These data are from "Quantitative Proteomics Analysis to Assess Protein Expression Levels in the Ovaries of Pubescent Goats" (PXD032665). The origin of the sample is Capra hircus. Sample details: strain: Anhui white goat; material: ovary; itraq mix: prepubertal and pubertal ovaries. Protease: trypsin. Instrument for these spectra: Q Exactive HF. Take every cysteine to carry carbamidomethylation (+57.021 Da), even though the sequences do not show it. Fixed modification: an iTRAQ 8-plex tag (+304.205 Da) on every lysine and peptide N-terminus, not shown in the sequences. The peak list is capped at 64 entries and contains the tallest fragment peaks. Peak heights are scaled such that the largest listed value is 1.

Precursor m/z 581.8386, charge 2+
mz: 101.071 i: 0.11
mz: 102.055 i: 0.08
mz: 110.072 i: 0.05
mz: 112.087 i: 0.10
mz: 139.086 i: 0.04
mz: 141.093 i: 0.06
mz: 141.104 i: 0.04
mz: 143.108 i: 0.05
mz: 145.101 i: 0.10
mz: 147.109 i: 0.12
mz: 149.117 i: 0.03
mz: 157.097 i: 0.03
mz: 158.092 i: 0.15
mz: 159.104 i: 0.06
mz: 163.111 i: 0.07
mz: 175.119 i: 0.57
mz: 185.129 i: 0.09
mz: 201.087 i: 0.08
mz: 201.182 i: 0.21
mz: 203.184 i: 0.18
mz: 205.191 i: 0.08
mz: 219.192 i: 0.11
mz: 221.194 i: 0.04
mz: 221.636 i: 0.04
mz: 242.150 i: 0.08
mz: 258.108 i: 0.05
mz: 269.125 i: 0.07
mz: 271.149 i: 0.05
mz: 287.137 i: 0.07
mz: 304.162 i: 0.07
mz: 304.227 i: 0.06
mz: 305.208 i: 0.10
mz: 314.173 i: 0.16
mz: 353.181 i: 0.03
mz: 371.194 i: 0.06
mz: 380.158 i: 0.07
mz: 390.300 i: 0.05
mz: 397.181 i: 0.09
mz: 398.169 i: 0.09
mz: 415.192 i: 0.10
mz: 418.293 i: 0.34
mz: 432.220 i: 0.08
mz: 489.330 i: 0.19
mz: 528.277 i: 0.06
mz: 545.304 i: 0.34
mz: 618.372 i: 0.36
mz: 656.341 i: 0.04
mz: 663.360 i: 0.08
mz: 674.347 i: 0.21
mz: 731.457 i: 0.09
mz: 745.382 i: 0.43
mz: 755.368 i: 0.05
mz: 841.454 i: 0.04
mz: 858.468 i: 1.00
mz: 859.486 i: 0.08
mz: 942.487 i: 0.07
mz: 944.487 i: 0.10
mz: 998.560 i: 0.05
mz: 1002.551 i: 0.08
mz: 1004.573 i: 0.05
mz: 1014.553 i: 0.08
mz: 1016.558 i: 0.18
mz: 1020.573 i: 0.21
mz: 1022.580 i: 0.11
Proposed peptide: LAELQER
Chance of being right: 98%
Chemical formula: C43[13C]7H87N14[15N]O16
Monoisotopic mass: 1161.6660 Da
Precursor error: -2.9 ppm
Explained intensity: 46%
Bond coverage: 6 of 6
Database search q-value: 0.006
Precursor neutral mass: 1161.663 Da
Order not shown by the fragments: none
Ion assignments:
mz: 101.071 i: 0.11 id: imm Q
mz: 102.055 i: 0.08 id: imm E
mz: 110.072 i: 0.05 id: unknown
mz: 112.087 i: 0.10 id: imm R-NH3
mz: 139.086 i: 0.04 id: unknown
mz: 141.093 i: 0.06 id: unknown
mz: 141.104 i: 0.04 id: unknown
mz: 143.108 i: 0.05 id: unknown
mz: 145.101 i: 0.10 id: unknown
mz: 147.109 i: 0.12 id: unknown
mz: 149.117 i: 0.03 id: unknown
mz: 157.097 i: 0.03 id: unknown
mz: 158.092 i: 0.15 id: y1-NH3
mz: 159.104 i: 0.06 id: unknown
mz: 163.111 i: 0.07 id: unknown
mz: 175.119 i: 0.57 id: y1
mz: 185.129 i: 0.09 id: unknown
mz: 201.087 i: 0.08 id: unknown
mz: 201.182 i: 0.21 id: unknown
mz: 203.184 i: 0.18 id: unknown
mz: 205.191 i: 0.08 id: unknown
mz: 219.192 i: 0.11 id: unknown
mz: 221.194 i: 0.04 id: unknown
mz: 221.636 i: 0.04 id: unknown
mz: 242.150 i: 0.08 id: unknown
mz: 258.108 i: 0.05 id: unknown
mz: 269.125 i: 0.07 id: unknown
mz: 271.149 i: 0.05 id: unknown
mz: 287.137 i: 0.07 id: y2-NH3
mz: 304.162 i: 0.07 id: y2
mz: 304.227 i: 0.06 id: unknown
mz: 305.208 i: 0.10 id: unknown
mz: 314.173 i: 0.16 id: int AEL
mz: 353.181 i: 0.03 id: int ELQ-H2O
mz: 371.194 i: 0.06 id: int ELQ
mz: 380.158 i: 0.07 id: unknown
mz: 390.300 i: 0.05 id: a1
mz: 397.181 i: 0.09 id: unknown
mz: 398.169 i: 0.09 id: unknown
mz: 415.192 i: 0.10 id: y3-NH3
mz: 418.293 i: 0.34 id: b1
mz: 432.220 i: 0.08 id: y3
mz: 489.330 i: 0.19 id: b2
mz: 528.277 i: 0.06 id: y4-NH3
mz: 545.304 i: 0.34 id: y4
mz: 618.372 i: 0.36 id: b3
mz: 656.341 i: 0.04 id: y5-H2O
mz: 663.360 i: 0.08 id: unknown
mz: 674.347 i: 0.21 id: y5
mz: 731.457 i: 0.09 id: b4
mz: 745.382 i: 0.43 id: y6
mz: 755.368 i: 0.05 id: unknown
mz: 841.454 i: 0.04 id: unknown
mz: 858.468 i: 1.00 id: unknown
mz: 859.486 i: 0.08 id: unknown
mz: 942.487 i: 0.07 id: unknown
mz: 944.487 i: 0.10 id: unknown
mz: 998.560 i: 0.05 id: unknown
mz: 1002.551 i: 0.08 id: unknown
mz: 1004.573 i: 0.05 id: unknown
mz: 1014.553 i: 0.08 id: unknown
mz: 1016.558 i: 0.18 id: unknown
mz: 1020.573 i: 0.21 id: unknown
mz: 1022.580 i: 0.11 id: unknown